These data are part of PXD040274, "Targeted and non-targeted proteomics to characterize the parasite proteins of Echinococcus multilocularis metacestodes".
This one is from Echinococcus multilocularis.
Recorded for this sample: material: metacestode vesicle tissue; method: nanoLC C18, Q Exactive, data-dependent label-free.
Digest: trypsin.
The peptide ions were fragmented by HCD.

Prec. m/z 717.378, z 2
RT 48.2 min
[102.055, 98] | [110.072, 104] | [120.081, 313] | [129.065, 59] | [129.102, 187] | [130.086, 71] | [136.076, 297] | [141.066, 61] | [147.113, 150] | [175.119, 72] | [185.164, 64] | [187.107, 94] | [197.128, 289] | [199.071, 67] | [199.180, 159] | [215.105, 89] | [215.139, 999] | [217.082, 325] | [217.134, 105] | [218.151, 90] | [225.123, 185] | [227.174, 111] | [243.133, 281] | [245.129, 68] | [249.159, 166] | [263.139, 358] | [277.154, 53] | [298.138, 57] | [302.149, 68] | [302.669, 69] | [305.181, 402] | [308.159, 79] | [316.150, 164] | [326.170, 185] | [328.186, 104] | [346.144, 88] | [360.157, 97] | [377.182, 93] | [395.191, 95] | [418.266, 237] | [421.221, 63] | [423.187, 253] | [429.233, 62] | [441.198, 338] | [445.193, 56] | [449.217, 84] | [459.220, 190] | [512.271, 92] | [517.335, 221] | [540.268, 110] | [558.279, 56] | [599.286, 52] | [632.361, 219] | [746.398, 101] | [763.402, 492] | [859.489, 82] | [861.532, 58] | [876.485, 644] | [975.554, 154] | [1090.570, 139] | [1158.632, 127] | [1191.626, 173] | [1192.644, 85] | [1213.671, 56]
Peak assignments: 147.113 is y1, 218.151 is y2, 305.181 is y3, 418.266 is y4, 517.335 is y5, 632.361 is y6, 763.402 is y7, 876.485 is y8, 975.554 is y9, 1191.626 is y11, 243.133 is b2, 558.279 is b5, 129.102 is y1-H2O, 130.086 is y1-NH3, 225.123 is b2-H2O, 326.170 is b3-H2O, 441.198 is b4-H2O, 540.268 is b5-H2O, 102.055 is a1, 215.139 is a2, 199.071 is internal-TD-H2O, 217.082 is internal-TD, 298.138 is internal-TDV-H2O, 316.150 is internal-TDV, 328.186 is internal-DVL, 346.144 is internal-MDV, 360.157 is internal-LMD, 429.233 is internal-LTDV
Suggested sequence: ELTDVLMDVLSAK (prob. 90%)
Monoisotopic mass: 1432.7483 Da | Matched intensity: 59% | Cleavages seen: 10 of 12 | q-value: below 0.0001 | From protein: Heterolocus tagous nuclear ribonucleoprotein k (EmuJ_000156500, A0A087VZJ6) | Protein positions: 84-96 | Protein's organism: Echinococcus multilocularis | Measured neutral mass: 1432.741 Da | Residues whose order the peaks leave open: E1-L2, T3-D4